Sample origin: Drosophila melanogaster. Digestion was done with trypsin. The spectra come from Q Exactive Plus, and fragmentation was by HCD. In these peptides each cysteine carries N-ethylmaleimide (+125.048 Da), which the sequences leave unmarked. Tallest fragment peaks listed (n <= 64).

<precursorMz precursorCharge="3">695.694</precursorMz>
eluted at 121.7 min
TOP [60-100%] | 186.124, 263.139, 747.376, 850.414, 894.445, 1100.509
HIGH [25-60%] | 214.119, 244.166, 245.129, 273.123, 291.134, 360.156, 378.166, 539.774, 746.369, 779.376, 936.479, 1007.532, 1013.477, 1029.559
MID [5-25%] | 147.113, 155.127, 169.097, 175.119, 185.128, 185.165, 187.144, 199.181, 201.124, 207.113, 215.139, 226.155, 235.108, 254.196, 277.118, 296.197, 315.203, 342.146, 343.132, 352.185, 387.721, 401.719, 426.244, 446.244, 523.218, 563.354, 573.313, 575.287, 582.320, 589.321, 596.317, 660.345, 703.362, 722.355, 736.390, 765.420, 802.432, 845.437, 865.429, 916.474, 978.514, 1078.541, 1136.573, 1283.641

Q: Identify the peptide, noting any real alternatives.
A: NVTK(+8)DHVFEIFSSFGDVK(+8) [confident]

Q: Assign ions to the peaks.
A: y1 at 155.127, a2 at 186.124, int VT at 201.124, int FS-CO at 207.113, b2 at 214.119, int FS at 235.108, y2 at 254.196, int FE at 277.118, b6(2+) at 352.185, b7(2+) at 401.719, y4 at 426.244, b9(2+) at 539.774, y5 at 573.313, b10(2+) at 596.317, y6 at 660.345, b6 at 703.362, y7 at 747.376, b7 at 802.432, b15-NH3(2+) at 850.414, y8 at 894.445, y16(2+) at 936.479, y9 at 1007.532, b9 at 1078.541, y10 at 1136.573, y11 at 1283.641

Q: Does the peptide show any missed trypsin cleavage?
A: It has none.

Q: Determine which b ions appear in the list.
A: b2, b6, b7, b9 and b10.